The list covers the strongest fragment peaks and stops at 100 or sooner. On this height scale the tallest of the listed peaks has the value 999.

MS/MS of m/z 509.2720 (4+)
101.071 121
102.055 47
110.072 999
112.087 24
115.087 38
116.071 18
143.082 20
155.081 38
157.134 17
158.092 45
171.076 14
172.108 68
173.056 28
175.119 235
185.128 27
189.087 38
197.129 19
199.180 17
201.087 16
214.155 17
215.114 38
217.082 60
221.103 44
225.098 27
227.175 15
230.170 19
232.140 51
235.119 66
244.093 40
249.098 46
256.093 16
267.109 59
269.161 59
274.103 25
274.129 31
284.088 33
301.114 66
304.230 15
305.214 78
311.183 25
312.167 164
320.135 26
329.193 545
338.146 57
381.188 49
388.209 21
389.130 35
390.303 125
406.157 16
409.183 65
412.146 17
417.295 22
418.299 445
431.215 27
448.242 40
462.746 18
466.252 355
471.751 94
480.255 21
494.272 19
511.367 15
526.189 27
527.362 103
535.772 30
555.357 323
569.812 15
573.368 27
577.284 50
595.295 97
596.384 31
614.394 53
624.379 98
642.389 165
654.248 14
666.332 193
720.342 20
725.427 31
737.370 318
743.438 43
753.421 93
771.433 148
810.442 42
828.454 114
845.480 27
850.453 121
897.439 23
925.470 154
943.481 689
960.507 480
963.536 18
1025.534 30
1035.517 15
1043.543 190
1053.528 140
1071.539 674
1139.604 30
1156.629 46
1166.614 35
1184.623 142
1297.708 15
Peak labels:
y1: 175.119
y2: 232.140
y3: 329.193
y4: 466.252
y5: 595.295
y6: 666.332
y7: 737.370
y8: 850.453
y9: 963.536
b1: 418.299
b2: 555.357
b3: 642.389
b4: 771.433
b5: 828.454
b6: 943.481
b7: 1071.539
b8: 1184.623
b9: 1297.708
y1-NH3: 158.092
y2-NH3: 215.114
y3-H2O: 311.183
y3-NH3: 312.167
y4-H2O: 448.242
y5-H2O: 577.284
y7-NH3: 720.342
b3-H2O: 624.379
b4-H2O: 753.421
b5-H2O: 810.442
b6-H2O: 925.470
b7-H2O: 1053.528
b8-H2O: 1166.614
a1: 390.303
a2: 527.362
a3: 614.394
a4: 743.438
a7: 1043.543
a8: 1156.629
internal AA-CO: 115.087
internal AA: 143.082
internal PG: 155.081
internal LA-CO: 157.134
internal GD: 173.056
internal LA: 185.128
internal SE-CO: 189.087
internal LL-CO: 199.180
internal AE: 201.087
internal SE: 217.082
internal HS: 225.098
internal LL: 227.175
internal HP: 235.119
internal DQ: 244.093
internal EH-H2O: 249.098
internal SEG-H2O: 256.093
internal EH: 267.109
internal SEG: 274.103
internal GDQ: 301.114
internal AEH-H2O: 320.135
internal AEH: 338.146
internal SEGD: 389.130
internal AAEH: 409.183
Imm-Q: 101.071
Imm-E: 102.055
Imm-H: 110.072
Imm-R-NH3: 112.087
tag ion: 305.214
Likeliest peptide: (tmtpro)-LHSEGDQLLAAEHPGR
Estimated confidence: 0.99
Elemental formula: C81[13C]7H141N25[15N]2O28 | Explained intensity: 85% | Backbone bonds with an ion: 15 of 15 | From protein: Periplakin (PPL, O60437) | Order not fixed by the main ion series: none

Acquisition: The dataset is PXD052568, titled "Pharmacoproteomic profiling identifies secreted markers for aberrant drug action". The analysed material came from Homo sapiens. Sample conditions: strain: HepaRG. Proteolytic enzyme: trypsin.